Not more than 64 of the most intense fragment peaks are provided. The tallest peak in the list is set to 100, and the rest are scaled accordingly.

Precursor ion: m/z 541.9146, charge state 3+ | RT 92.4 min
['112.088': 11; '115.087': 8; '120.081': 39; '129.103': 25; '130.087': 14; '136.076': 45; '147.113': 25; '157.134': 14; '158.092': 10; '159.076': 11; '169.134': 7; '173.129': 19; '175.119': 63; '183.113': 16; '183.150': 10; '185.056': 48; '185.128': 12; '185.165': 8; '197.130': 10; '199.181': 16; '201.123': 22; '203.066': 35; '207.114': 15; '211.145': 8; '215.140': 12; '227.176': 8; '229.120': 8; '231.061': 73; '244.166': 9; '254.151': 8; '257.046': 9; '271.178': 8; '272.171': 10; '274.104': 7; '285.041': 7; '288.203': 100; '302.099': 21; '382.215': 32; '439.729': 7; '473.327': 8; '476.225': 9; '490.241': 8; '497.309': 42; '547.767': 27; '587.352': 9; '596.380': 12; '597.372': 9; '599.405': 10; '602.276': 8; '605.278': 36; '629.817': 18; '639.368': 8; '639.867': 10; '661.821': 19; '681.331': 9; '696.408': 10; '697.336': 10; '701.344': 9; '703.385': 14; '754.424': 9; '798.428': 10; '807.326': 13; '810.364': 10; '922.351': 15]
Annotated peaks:
imm. R-NH3: 112.088
imm. F: 120.081
int AL-CO: 157.134
y1-NH3: 158.092
y1: 175.119
int AL: 185.128
int LD-CO: 201.123
a2: 203.066
int LD: 229.120
b2: 231.061
y2-NH3: 271.178
a3: 274.104
y2: 288.203
b3: 302.099
y6²⁺: 382.215
y7²⁺: 439.729
int DFGR: 476.225
y9²⁺: 547.767
y10²⁺: 605.278
y11²⁺: 661.821
y12²⁺: 697.336
First choice: DDALDSEDFGRDLR
Probability: 0.99
Elemental formula: C66H102N20O28
Calculated monoisotopic mass: 1622.7172 Da
Protein: Spectrin alpha chain (spc-1, Q21408)
Location: 1217-1230
Species: Caenorhabditis elegans
Precursor neutral mass: 1622.722 Da
Residues the ladder does not order: S6-E7, F9-D12

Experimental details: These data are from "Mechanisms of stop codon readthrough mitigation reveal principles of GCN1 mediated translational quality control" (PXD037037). The study covers Caenorhabditis elegans and Homo sapiens. Protease for the digest: trypsin. The instrument was Q Exactive HF, and the fragmentation method was HCD.